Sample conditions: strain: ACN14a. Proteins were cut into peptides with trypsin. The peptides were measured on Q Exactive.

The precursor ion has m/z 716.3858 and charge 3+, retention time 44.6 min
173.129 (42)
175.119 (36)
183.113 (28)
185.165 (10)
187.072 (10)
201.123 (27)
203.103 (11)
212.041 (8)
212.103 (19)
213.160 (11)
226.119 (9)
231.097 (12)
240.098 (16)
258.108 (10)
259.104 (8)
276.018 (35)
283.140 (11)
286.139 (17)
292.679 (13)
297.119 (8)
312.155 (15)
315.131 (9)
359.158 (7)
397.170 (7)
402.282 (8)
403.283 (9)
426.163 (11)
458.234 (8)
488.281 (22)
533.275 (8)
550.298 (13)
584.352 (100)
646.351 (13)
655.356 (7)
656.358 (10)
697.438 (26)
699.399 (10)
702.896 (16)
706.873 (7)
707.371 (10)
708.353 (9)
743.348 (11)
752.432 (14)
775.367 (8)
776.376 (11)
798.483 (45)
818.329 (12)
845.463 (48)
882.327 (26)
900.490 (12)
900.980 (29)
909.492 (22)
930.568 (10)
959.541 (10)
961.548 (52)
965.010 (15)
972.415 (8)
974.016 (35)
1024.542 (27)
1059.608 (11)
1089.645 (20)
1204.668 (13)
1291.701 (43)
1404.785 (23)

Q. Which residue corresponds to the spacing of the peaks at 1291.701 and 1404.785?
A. Difference 113.084, in line with leucine or isoleucine (L/I) (residue mass 113.084).

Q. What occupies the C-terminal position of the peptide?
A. It is arginine (R).

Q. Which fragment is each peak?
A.
175.12 y1 +R
584.35 y5
292.68 y5^2
697.44 y6 +L
798.48 y7 +T
961.55 y8 +Y
1089.65 y9 +K
1204.67 y10 +D
1291.70 y11 +S
646.35 y11^2
1404.79 y12 +I
702.90 y12^2
752.43 y13^2 +V
845.46 y15^2 +GE
909.49 y16^2 +Q
974.02 y17^2 +E
1024.54 y18^2 +T
201.12 b2 +VT
900.49 y16-18^2
900.98 y16-17^2
965.01 y17-18^2
183.11 b2-18
312.16 b3-18
173.13 a2
185.17 internal VI-28
187.07 internal GE
203.10 internal TE-28
213.16 internal VI
226.12 internal PQ
231.10 internal TE
240.10 internal EQ-18
258.11 internal EQ
286.14 internal GEV
297.12 internal EQG-18
315.13 internal EQG
359.16 internal TEQ

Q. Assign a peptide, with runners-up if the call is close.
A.
1. VTEQGEVISDKYTLPQLAR, 99%

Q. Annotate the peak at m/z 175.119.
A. mz=175.119; ion=y1; description=the last residue (R), charge 1+

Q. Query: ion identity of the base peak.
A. Assignment for m/z 584.352: y5, i.e. the last 5 residues (PQLAR), charge 1+.

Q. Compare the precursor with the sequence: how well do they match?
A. The m/z calculates to 716.3829, so the error is +4.0 ppm.